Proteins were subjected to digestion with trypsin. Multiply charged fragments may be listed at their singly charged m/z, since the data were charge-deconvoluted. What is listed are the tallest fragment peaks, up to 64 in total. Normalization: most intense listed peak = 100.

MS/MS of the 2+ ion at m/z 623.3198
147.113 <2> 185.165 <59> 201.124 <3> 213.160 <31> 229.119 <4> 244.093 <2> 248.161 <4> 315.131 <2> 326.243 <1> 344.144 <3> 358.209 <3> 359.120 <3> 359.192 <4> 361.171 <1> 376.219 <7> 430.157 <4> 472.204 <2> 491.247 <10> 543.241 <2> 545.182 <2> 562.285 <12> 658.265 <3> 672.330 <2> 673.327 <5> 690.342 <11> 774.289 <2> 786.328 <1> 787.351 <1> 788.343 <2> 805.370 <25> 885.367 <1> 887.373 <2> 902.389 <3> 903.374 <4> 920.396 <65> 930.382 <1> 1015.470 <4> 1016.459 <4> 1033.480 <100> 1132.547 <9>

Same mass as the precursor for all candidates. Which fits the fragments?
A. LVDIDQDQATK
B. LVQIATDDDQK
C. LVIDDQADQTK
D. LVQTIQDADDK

The answer is C.

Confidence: confident
Identified fragments: 147.113 (y1) | 185.165 (a2) | 201.124 (int. ID-CO) | 213.160 (b2) | 229.119 (int. ID) | 244.093 (int. DQ) | 248.161 (y2) | 315.131 (int. DQA) | 326.243 (b3) | 344.144 (int. IDD) | 358.209 (y3-H2O) | 359.120 (int. DDQ) | 359.192 (y3-NH3) | 376.219 (y3) | 430.157 (int. DDQA) | 472.204 (int. IDDQ) | 491.247 (y4) | 562.285 (y5) | 672.330 (y6-H2O) | 690.342 (y6) | 787.351 (y7-H2O) | 788.343 (y7-NH3) | 805.370 (y7) | 902.389 (y8-H2O) | 903.374 (y8-NH3) | 920.396 (y8) | 1015.470 (y9-H2O) | 1016.459 (y9-NH3) | 1033.480 (y9) | 1132.547 (y10)